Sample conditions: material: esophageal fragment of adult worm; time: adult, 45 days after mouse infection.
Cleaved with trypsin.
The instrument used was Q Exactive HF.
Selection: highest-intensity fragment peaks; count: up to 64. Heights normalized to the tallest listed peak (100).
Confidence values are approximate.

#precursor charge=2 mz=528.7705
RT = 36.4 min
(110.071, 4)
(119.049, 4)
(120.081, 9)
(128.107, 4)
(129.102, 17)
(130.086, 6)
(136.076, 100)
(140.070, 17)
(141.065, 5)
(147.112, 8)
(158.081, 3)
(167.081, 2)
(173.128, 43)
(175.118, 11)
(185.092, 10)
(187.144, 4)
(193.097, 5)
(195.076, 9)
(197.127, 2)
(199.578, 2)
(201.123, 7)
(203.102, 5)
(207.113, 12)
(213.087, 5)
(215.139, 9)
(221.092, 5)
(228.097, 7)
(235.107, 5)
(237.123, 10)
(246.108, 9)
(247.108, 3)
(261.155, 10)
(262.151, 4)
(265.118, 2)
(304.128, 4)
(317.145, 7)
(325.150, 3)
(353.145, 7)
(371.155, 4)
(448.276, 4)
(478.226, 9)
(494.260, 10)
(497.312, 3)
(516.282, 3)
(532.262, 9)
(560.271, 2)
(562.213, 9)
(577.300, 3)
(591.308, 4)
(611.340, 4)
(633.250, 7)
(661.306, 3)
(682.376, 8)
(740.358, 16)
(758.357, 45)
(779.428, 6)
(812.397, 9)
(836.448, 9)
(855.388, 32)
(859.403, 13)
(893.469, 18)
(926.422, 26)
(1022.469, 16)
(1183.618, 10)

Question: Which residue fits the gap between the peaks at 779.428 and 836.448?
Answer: A residue mass of 57.021, that of glycine (G), matches the observed gap of 57.020.

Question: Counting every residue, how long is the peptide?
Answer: Residues: 10.

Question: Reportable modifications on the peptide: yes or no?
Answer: Modifications to report: none.

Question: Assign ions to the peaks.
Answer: 129.10 -> y1-H2O, 130.09 -> y1-NH3, 136.08 -> imm(Y), 147.11 -> y1, 193.10 -> a2, 221.09 -> b2, 448.28 -> y4, 611.34 -> y5, 682.38 -> y6, 779.43 -> y7, 836.45 -> y8, 893.47 -> y9

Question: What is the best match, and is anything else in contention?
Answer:
  YGGPAYSLTK (confidence 99%)
Apparently also in the isolation window: TVSGTLYTPEGYHR/3 at m/z 527.59, with 175.12 -> y1, 201.12 -> b2, 532.26 -> y4, 661.31 -> y5, 758.36 -> y6, 859.40 -> y7, 1022.47 -> y8